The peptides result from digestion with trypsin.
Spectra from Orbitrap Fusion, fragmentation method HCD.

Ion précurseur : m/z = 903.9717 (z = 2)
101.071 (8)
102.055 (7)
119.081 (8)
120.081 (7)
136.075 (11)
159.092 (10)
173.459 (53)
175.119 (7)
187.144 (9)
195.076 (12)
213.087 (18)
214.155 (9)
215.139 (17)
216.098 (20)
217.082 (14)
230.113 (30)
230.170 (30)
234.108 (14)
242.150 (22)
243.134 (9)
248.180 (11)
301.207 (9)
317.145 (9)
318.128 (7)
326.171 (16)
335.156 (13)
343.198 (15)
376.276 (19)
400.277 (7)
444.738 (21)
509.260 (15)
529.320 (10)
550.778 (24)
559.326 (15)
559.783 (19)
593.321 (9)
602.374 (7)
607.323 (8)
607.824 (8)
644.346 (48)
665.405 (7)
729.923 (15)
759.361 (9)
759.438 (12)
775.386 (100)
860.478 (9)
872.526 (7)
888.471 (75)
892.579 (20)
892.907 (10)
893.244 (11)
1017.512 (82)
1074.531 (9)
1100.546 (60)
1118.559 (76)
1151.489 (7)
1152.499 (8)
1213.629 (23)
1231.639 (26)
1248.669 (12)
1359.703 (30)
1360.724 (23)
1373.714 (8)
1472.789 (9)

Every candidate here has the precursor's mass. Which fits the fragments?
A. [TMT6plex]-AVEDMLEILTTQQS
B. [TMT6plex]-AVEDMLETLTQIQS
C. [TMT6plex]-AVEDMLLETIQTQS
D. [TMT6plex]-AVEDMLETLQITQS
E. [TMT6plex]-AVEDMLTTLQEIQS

D, that is, [TMT6plex]-AVEDMLETLQITQS. How many b and y ions does each candidate match? 8 for A, 10 for B, 10 for C, 13 for D and 7 for E.

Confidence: 0.99
Peak annotations:
mz,ion
775.386,b5
1017.512,b7
1118.559,b8
888.471,b6
1100.546,b8-18
644.346,b4
230.170,whole tag
230.113,internal-TQ
1359.703,b10
1231.639,b9
1213.629,b9-18
242.150,internal-LQ
216.098,y2-18
215.139,internal-TL
343.198,internal-TLQ
234.108,y2
217.082,y2-17
335.156,y3
529.320,b3
317.145,y3-18
243.134,internal-LE
214.155,internal-LQ-28
187.144,internal-TL-28
301.207,b1
860.478,a6
1472.789,b11
101.071,imm. Q
102.055,imm. E
318.128,y3-17
400.277,b2